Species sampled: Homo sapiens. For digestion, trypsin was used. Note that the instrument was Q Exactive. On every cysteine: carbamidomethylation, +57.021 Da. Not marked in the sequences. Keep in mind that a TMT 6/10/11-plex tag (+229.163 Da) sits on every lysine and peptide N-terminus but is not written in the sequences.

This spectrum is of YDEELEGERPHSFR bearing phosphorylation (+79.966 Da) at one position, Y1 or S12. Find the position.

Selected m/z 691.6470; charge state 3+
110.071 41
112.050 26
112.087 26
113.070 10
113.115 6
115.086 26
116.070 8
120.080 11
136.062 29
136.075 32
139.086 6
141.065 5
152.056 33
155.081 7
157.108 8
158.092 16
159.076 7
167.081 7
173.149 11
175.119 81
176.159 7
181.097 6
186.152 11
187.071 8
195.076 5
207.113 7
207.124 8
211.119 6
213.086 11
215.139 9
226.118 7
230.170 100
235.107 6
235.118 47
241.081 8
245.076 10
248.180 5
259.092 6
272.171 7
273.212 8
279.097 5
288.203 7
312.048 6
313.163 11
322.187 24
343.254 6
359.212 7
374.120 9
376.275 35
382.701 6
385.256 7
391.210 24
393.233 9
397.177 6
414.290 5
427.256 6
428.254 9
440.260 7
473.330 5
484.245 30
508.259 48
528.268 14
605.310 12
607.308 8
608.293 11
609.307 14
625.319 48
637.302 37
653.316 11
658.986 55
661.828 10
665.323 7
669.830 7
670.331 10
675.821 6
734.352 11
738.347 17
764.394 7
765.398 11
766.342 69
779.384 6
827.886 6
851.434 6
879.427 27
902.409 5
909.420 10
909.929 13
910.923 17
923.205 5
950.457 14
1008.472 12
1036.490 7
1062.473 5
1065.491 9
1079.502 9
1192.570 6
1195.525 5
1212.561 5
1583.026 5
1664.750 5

Ion(s) b2 at 508.259, b3 at 637.302 and b4 at 766.342: match for S12, no match for Y1. YDEELEGERPHS[Phospho]FR, modified at S12.

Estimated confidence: near certain, 99%
Ions assigned:
110.071	Imm-H
112.087	Imm-R-NH3
120.080	Imm-F
136.075	Imm-Y
157.108	y1-H2O
158.092	y1-NH3
159.076	int. EG-CO
175.119	y1
187.071	int. EG
207.124	int. PH-CO
230.170	cleaved tag
235.118	int. PH
241.081	int. EE-H2O
245.076	int. DE
259.092	int. EE
313.163	y5-H3PO4++
322.187	y2
374.120	int. DEE
391.210	y3-H3PO4
393.233	b1
484.245	y8-H3PO4++
508.259	b2
528.268	y4-H3PO4
605.310	y10-H3PO4++
609.307	a3
625.319	y5-H3PO4
637.302	b3
658.986	parent-H3PO4+++
669.830	y11-H3PO4++
670.331	y11-H3PO4++ 13C
675.821	b9++
734.352	y12-H3PO4++
738.347	a4
766.342	b4
851.434	a5
879.427	b5
1008.472	b6
1065.491	b7